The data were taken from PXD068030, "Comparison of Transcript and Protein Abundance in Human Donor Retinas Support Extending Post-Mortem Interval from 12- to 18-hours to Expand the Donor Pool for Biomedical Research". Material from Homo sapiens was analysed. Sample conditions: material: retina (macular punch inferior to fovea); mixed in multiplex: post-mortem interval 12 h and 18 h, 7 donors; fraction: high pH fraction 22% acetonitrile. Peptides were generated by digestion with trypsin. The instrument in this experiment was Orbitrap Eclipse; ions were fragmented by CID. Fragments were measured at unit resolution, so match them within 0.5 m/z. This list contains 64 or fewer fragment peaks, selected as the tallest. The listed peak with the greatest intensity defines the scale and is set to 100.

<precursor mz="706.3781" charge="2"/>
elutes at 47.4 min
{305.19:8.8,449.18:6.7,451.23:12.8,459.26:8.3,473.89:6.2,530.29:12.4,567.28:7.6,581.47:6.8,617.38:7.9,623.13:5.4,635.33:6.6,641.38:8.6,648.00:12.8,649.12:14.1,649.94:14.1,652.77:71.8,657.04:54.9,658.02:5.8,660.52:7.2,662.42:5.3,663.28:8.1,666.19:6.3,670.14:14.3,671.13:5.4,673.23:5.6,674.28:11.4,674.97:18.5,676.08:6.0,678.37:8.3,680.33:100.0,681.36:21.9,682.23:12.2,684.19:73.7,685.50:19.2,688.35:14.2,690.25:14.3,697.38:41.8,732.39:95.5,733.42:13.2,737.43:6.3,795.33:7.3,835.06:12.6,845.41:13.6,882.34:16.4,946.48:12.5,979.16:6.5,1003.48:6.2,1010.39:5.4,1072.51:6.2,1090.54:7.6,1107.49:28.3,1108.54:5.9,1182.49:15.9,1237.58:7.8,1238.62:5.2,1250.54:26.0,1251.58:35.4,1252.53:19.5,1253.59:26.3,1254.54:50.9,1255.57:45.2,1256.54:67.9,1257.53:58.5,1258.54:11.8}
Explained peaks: 567.28 = y5, 680.33 = y6 +L, 795.33 = y7 +D, 882.34 = y8 +S, 1010.39 = y10 +GA, 459.26 = b2 +[TMTpro]-PG, 530.29 = b3 +A, 617.38 = b4 +S, 732.39 = b5 +D, 845.41 = b6 +L, 946.48 = b7 +T, 1003.48 = b8 +G, 1090.54 = b9 +S, 1237.58 = b10 +F, 305.19 = y2-NH3, 449.18 = y4-NH3, 662.42 = y6-H2O, 663.28 = y6-NH3, 1072.51 = b9-H2O, 697.38 = p-H2O 2+, 681.36 = y6 13C, 733.42 = b5 13C, 1238.62 = b10 13C
Likeliest peptide: [TMTpro]-PGASDLTGSFR, probability 99%
Modifications: a TMTpro tag on the N-terminus
Molecular formula: C55[13C]7H99N15[15N]2O20
Calculated mass: 1410.7428 Da
Precursor error: -0.8 ppm
Bonds covered: 10 of 10
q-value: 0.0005
From protein: Dolichol-phosphate mannosyltransferase subunit 1 (DPM1, O60762)
Protein positions: 178-188
Protein's organism: Homo sapiens